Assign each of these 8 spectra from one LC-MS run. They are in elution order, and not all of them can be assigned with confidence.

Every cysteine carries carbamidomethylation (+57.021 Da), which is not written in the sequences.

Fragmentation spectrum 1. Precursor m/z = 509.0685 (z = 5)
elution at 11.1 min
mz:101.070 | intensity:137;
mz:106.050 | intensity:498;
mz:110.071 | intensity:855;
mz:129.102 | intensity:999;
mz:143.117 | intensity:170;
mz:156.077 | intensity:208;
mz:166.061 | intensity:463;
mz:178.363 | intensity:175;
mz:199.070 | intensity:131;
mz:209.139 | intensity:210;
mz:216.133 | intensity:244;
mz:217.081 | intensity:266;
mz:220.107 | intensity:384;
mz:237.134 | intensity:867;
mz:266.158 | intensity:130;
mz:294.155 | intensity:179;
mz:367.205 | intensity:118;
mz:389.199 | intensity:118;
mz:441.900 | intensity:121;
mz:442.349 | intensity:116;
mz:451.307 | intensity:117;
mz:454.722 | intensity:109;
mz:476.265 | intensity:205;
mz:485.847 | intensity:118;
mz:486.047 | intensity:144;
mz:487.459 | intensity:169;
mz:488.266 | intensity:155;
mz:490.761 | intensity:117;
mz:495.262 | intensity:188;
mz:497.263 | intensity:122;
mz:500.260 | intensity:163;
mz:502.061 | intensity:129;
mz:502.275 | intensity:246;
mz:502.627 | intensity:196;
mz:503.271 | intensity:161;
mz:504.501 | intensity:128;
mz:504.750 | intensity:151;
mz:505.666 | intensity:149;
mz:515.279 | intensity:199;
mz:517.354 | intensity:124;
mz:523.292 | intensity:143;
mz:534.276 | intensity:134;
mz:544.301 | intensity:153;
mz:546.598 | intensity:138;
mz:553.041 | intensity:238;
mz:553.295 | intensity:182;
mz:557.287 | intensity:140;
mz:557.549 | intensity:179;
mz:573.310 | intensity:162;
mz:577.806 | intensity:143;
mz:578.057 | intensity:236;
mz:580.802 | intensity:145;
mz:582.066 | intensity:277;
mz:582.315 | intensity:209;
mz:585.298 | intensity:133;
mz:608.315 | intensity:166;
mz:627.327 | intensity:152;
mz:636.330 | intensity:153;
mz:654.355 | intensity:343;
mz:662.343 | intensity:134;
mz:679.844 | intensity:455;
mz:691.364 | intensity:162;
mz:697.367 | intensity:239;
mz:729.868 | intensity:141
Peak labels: 101.07 (imm Q) | 106.05 (y1) | 110.07 (imm H) | 209.14 (a2) | 217.08 (y2-NH3) | 237.13 (b2) | 266.16 (a3) | 294.16 (b3) | 367.21 (b7-H2O^2+) | 476.27 (b5-H2O) | 490.76 (b9^2+) | 505.67 (prec-NH3^5+) | 534.28 (b10^2+) | 580.80 (y11^2+) | 627.33 (b12^2+) | 636.33 (y13-NH3^2+) | 679.84 (y14-NH3^2+) | 691.36 (b14^2+)
Assignment: VHGLSKEQTSVSGAQKGRKQGGSQS
Match confidence: probable
Monoisotopic mass: 2540.3055 Da; Error: +0.2 ppm; Cleavages seen: 7 of 24

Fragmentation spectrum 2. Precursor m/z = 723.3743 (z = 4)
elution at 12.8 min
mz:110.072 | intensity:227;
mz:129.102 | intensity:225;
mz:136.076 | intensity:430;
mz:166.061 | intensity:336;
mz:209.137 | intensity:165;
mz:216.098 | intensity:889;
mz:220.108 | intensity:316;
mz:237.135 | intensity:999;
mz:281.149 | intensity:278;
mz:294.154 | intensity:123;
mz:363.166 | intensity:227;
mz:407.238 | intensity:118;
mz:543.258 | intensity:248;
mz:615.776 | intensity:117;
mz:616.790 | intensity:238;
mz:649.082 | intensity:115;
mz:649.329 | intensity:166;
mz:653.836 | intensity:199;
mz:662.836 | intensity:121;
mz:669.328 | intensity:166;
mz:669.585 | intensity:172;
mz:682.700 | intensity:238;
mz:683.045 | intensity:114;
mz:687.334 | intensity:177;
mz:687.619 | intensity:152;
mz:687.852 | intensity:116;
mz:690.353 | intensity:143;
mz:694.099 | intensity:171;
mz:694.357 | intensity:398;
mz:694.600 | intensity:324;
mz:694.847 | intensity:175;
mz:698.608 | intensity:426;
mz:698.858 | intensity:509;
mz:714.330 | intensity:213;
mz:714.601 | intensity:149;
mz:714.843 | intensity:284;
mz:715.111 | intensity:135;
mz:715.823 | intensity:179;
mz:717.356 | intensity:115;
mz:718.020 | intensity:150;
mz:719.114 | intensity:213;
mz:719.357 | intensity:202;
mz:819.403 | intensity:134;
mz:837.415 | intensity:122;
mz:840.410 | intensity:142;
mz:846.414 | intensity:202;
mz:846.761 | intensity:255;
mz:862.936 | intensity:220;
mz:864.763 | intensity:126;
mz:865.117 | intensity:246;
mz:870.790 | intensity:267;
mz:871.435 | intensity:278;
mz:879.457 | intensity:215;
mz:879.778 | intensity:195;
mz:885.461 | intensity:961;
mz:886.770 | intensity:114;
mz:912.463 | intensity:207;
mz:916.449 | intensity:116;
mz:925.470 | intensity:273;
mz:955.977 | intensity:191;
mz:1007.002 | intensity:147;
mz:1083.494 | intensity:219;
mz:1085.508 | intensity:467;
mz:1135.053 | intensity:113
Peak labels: 110.07 (imm H) | 136.08 (imm Y) | 209.14 (a2) | 216.10 (internal-SGA) | 237.14 (b2) | 281.15 (y2) | 294.15 (b3) | 407.24 (b4) | 698.61 (y27^4+) | 698.86 (y27^4+ isotope) | 719.11 (prec-NH3^4+) | 819.40 (y16^2+) | 862.94 (y17^2+) | 870.79 (b26^3+) | 879.46 (b8) | 885.46 (y26^3+) | 912.46 (y18^2+) | 955.98 (y19^2+) | 1135.05 (y22^2+)
Assignment: VHGLSKEQTSVSGAQKGRKQGGSQSSYV
Match confidence: probable
Monoisotopic mass: 2889.4693 Da; Error: -0.4 ppm; Cleavages seen: 11 of 27

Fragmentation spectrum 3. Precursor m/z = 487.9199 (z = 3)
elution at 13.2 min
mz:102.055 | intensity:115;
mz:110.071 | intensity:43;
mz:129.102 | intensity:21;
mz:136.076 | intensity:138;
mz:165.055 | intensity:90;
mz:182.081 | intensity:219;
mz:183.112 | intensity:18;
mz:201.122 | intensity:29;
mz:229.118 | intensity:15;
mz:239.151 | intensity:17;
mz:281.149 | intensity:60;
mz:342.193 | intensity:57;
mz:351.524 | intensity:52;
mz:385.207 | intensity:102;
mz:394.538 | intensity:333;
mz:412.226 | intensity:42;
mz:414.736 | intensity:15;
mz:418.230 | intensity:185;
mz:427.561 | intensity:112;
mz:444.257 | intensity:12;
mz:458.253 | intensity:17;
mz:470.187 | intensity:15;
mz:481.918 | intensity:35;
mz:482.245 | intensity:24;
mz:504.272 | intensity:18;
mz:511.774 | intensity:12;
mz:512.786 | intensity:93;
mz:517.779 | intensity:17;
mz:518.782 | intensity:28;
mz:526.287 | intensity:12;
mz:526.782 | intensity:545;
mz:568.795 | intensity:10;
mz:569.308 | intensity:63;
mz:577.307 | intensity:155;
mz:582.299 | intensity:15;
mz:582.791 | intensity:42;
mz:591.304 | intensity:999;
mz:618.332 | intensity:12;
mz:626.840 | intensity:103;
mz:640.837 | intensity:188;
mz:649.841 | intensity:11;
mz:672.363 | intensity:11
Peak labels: 102.06 (imm E) | 110.07 (imm H) | 136.08 (imm Y) | 182.08 (y1) | 183.11 (internal-SL-H2O) | 201.12 (internal-SL) | 229.12 (internal-EV) | 239.15 (b2-NH3) | 281.15 (y2) | 414.74 (b7^2+) | 444.26 (internal-RSLS) | 458.25 (b8^2+) | 481.92 (prec-H2O^3+) | 482.25 (prec-NH3^3+) | 517.78 (b9-H2O^2+) | 526.78 (b9^2+) | 582.30 (b10-H2O^2+) | 582.79 (b10-NH3^2+) | 591.30 (b10^2+) | 640.84 (b11^2+) | 672.36 (b6)
Assignment: VRSLSERSHEVY
Match confidence: secure
Monoisotopic mass: 1460.7372 Da; Error: +0.5 ppm; Cleavages seen: 6 of 11

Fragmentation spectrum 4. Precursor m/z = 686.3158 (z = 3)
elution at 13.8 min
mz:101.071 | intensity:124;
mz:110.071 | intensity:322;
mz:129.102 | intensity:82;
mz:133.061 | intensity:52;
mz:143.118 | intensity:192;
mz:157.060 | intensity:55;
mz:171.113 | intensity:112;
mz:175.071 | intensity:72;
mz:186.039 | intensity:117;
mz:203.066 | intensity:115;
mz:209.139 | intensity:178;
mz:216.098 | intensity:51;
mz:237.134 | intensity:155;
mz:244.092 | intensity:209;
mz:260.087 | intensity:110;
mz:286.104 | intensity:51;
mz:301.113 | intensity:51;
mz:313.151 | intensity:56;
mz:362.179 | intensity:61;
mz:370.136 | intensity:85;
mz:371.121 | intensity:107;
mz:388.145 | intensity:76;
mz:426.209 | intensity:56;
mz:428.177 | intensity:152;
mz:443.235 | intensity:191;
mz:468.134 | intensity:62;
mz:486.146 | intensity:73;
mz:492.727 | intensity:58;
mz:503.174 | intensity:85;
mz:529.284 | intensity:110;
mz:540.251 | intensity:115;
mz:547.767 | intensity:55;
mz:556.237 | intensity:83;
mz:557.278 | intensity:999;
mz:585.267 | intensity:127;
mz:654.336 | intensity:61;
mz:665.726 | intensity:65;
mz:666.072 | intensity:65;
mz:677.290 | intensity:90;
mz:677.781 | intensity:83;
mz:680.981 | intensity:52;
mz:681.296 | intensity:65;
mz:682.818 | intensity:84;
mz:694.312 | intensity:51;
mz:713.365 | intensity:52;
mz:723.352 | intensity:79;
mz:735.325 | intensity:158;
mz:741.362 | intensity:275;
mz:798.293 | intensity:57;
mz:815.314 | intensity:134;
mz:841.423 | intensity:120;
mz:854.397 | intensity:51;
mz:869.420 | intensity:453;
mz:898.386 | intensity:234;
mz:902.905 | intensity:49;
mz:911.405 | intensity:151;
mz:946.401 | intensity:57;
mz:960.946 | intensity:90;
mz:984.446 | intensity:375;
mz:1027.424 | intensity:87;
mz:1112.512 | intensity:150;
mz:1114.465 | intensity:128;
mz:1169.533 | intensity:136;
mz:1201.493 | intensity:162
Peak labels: nothing assigned
Assignment: no confident match

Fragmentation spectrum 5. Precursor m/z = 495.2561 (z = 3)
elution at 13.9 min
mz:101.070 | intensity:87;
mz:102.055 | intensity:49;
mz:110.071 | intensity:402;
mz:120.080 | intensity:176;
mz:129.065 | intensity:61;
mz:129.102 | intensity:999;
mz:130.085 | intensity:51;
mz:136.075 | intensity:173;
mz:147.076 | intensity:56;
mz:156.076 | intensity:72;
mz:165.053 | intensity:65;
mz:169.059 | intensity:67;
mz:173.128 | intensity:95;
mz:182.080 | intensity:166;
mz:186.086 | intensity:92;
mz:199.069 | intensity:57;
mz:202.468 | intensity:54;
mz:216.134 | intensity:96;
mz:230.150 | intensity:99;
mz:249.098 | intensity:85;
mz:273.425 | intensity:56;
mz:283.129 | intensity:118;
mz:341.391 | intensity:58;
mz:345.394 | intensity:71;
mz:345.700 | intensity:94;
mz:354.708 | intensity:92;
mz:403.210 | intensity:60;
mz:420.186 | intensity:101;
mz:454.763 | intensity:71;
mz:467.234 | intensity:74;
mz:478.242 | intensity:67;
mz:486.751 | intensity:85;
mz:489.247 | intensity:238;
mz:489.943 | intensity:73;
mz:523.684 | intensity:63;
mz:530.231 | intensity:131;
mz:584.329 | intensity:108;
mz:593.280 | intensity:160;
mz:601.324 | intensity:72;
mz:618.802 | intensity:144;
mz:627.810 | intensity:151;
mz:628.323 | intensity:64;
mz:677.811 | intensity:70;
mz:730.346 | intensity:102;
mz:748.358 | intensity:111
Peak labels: 101.07 (imm Q) | 110.07 (imm H) | 120.08 (imm F) | 136.08 (imm Y) | 182.08 (y1) | 216.13 (internal-KS) | 230.15 (b2) | 283.13 (y2) | 403.21 (b8-H2O^2+) | 420.19 (y3) | 489.25 (prec-H2O^3+) | 530.23 (y4-H2O) | 601.32 (b11^2+) | 618.80 (y11-H2O^2+) | 627.81 (y11^2+) | 730.35 (y6-H2O) | 748.36 (y6)
Assignment: TKSKGSFSIQHTY
Match confidence: probable
Monoisotopic mass: 1482.7467 Da; Error: -0.1 ppm; Cleavages seen: 5 of 12

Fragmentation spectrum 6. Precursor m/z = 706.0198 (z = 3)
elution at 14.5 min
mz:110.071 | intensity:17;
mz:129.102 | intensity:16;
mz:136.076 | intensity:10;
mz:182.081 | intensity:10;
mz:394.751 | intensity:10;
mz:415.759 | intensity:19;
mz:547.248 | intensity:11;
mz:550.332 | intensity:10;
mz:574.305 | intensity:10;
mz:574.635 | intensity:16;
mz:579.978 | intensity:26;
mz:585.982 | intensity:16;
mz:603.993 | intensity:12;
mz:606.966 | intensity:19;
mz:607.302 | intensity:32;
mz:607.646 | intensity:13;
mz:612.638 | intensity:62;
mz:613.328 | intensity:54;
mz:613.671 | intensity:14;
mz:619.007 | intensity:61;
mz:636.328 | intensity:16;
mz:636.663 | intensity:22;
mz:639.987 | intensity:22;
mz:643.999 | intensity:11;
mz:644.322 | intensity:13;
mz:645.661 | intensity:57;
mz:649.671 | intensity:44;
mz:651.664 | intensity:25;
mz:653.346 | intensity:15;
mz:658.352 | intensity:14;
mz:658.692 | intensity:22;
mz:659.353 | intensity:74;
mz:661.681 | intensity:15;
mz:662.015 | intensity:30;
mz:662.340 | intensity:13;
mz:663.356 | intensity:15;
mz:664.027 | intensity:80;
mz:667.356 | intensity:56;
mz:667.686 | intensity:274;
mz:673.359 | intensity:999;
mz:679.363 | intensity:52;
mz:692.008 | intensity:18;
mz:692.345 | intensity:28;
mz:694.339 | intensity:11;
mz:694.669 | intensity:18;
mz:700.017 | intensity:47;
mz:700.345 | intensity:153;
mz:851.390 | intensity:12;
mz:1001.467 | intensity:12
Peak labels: 110.07 (imm H) | 136.08 (imm Y) | 182.08 (y1) | 415.76 (b6^2+) | 547.25 (y4) | 550.33 (b9-H3PO4^2+) | 673.36 (prec-H3PO4^3+) | 700.02 (prec-H2O^3+) | 700.35 (prec-NH3^3+)
Assignment: VRYRVRSLS(+79.97)ERSHEVY
Match confidence: uncertain
Alternatives: VRYRVRS(+79.97)LSERSHEVY, outside chance; VRYRVRSLSERS(+79.97)HEVY, outside chance

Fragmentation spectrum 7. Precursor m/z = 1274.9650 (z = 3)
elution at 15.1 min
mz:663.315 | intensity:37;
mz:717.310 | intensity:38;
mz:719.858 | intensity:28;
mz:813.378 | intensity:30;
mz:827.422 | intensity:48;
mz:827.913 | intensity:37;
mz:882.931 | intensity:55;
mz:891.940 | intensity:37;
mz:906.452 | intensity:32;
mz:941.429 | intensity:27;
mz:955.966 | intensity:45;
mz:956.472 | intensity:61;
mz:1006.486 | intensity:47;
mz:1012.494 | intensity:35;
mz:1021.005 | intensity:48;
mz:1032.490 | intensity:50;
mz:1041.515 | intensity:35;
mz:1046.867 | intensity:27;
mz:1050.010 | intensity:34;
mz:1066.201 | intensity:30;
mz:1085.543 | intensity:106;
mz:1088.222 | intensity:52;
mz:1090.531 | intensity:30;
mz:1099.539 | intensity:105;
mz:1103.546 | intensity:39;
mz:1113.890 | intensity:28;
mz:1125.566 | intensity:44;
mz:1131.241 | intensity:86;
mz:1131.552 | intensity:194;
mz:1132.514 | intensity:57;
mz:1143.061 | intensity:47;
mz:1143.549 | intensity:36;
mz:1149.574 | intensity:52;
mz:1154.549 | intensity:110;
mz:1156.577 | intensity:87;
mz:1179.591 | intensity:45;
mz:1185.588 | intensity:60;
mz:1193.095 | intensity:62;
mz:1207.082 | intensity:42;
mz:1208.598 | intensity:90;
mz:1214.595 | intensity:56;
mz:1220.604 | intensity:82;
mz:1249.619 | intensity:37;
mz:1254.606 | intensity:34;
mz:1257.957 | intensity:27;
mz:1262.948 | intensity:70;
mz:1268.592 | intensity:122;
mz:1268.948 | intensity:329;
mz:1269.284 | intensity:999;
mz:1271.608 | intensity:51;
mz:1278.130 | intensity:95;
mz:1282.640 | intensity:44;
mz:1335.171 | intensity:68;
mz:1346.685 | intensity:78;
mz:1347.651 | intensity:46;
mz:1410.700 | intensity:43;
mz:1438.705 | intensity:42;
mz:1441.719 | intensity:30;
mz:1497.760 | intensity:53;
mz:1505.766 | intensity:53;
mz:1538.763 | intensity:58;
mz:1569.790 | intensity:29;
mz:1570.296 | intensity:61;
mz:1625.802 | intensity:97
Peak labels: 663.32 (b11^2+) | 717.31 (b6) | 719.86 (b12^2+) | 813.38 (b7-NH3) | 827.42 (b14^2+) | 882.93 (b15-H2O^2+) | 891.94 (b15^2+) | 906.45 (y18^2+) | 941.43 (y9) | 955.97 (b16^2+) | 956.47 (b16^2+ isotope) | 1006.49 (b17^2+) | 1012.49 (y20-NH3^2+) | 1021.01 (y20^2+) | 1032.49 (b8) | 1041.52 (b18-NH3^2+) | 1050.01 (b18^2+) | 1085.54 (y21^2+) | 1090.53 (b19-H2O^2+) | 1099.54 (b19^2+) | 1103.55 (a9) | 1131.55 (b9) | 1143.06 (b20^2+) | 1149.57 (y22^2+) | 1154.55 (y11) | 1193.10 (y23^2+) | 1207.08 (b22^2+) | 1249.62 (y24^2+) | 1268.59 (b10) | 1268.95 (prec-H2O^3+) | 1269.28 (prec-NH3^3+) | 1278.13 (y25^2+) | 1282.64 (y12) | 1335.17 (b24^2+) | 1346.69 (y26^2+) | 1410.70 (y13) | 1438.71 (b12) | 1441.72 (b26^2+) | 1505.77 (b27^2+) | 1538.76 (y15) | 1569.79 (b28^2+) | 1570.30 (b28^2+ isotope) | 1625.80 (y16)
Assignment: SNTEERLW(+15.99)VHGLSKEQTSVSGAQKGRKQGGSQSSY
Match confidence: favoured

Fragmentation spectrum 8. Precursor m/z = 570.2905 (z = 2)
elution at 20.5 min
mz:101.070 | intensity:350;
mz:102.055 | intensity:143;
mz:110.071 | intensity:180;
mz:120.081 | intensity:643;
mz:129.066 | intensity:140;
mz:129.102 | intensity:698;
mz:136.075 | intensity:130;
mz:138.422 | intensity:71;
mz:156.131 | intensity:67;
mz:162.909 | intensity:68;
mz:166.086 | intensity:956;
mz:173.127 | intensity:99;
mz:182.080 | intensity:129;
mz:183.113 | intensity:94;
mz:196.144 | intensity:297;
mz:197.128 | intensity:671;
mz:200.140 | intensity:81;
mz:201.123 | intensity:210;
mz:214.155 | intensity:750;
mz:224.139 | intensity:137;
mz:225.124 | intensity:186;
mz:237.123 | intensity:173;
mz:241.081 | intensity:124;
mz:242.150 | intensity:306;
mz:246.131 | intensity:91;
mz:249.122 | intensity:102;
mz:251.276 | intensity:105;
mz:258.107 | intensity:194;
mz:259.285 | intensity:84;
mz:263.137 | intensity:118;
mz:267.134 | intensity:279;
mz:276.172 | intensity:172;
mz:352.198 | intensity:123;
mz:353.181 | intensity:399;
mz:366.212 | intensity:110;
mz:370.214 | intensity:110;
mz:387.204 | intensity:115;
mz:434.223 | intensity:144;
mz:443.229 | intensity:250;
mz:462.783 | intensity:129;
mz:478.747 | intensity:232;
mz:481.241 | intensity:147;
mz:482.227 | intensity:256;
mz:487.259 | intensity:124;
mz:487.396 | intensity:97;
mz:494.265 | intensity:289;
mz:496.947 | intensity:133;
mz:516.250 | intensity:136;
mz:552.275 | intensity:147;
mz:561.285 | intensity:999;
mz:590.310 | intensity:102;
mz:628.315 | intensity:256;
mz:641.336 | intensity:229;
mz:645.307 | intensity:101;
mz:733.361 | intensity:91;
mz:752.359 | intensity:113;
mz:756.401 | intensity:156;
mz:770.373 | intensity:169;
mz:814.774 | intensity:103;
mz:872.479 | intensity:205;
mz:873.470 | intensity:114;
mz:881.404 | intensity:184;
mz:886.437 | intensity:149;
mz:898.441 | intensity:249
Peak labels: 101.07 (a1) | 102.06 (imm E) | 120.08 (imm F) | 166.09 (y1) | 214.16 (a2) | 224.14 (b2-H2O) | 225.12 (b2-NH3) | 237.12 (y2) | 242.15 (b2) | 276.17 (internal-FK) | 352.20 (b3-H2O) | 353.18 (b3-NH3) | 370.21 (b3) | 443.23 (b7-H2O^2+) | 478.75 (b8-H2O^2+) | 481.24 (b4-H2O) | 482.23 (b4-NH3) | 494.27 (y4) | 561.29 (prec-H2O^2+) | 628.32 (b5-H2O) | 641.34 (y5) | 752.36 (y6-H2O) | 756.40 (b6-H2O) | 770.37 (y6) | 881.40 (y7-NH3) | 886.44 (b7-NH3) | 898.44 (y7)
Assignment: QIQEFKEAF
Match confidence: secure
Monoisotopic mass: 1138.5659 Da; Error: +0.5 ppm; Cleavages seen: 6 of 8

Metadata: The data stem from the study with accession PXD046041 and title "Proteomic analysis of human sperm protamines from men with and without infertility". Sample origin: Homo sapiens. Hypotonic sperm lysis, reduction/alkylation, HCl acid extraction and TCA precipitation of protamines; SDS-PAGE protamine 1/2 bands digested with trypsin, chymotrypsin or elastase; nanoLC C18 30 min gradient, Orbitrap Fusion Lumos data-dependent MS/MS. Recorded for this sample: material: sperm; extract: acid-extracted protamines, gel bands of protamine 1 and 2. Digest: chymotrypsin. Acquisition instrument: Orbitrap Fusion Lumos.